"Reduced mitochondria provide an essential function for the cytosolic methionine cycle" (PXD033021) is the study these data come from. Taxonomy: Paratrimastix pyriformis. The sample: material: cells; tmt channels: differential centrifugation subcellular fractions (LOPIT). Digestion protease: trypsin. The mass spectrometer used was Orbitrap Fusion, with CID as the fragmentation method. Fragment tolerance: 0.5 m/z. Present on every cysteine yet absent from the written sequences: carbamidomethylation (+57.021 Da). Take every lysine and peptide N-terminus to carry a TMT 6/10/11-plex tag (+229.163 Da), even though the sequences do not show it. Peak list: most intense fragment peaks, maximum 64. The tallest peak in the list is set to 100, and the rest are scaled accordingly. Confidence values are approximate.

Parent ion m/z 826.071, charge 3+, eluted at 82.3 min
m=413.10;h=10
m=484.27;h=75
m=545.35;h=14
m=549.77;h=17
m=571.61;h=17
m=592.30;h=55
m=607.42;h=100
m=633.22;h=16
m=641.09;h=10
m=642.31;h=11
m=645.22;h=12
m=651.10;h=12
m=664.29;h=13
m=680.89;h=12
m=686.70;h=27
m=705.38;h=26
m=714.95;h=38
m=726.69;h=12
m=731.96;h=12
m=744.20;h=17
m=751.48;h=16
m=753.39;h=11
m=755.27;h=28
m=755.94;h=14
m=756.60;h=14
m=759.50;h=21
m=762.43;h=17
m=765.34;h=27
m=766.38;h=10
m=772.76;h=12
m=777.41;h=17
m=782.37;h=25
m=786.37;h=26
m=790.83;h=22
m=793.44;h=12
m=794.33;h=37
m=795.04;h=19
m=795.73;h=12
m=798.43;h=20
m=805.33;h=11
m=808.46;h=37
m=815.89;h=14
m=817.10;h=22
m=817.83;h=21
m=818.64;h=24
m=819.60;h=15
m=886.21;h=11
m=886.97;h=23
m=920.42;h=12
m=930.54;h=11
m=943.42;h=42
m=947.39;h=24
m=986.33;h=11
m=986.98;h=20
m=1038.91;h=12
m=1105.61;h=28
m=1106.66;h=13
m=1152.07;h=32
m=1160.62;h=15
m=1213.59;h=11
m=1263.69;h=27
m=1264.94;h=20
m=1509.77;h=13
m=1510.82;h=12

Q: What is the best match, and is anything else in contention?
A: RPSGPGADMDSAGTELISGSADR
Confidence in the match: confident, 99%
Close rivals: none in contention

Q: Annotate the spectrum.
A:
- y6, 592.30
- y7, 705.38
- y9, 947.39
- y11, 1105.61
- y13, 1263.69
- y15, 1509.77
- y15++, 755.27
- b8++, 484.27
- b9++, 549.77
- b10, 1213.59
- b10++, 607.42
- b11++, 651.10
- b12++, 686.70
- b13++, 714.95
- b14++, 765.34
- b17++, 943.42
- b18++, 986.98
- y9-NH3, 930.54
- b14-H2O++, 756.60
- y11 M+1, 1106.66
- y15 M+1, 1510.82

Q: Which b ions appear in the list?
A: b8, b9, b10, b11, b12, b13, b14, b17 and b18.

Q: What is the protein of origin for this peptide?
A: Uncharacterized protein (PAPYR_4142, A0ABQ8UKK9), residues 236 to 258.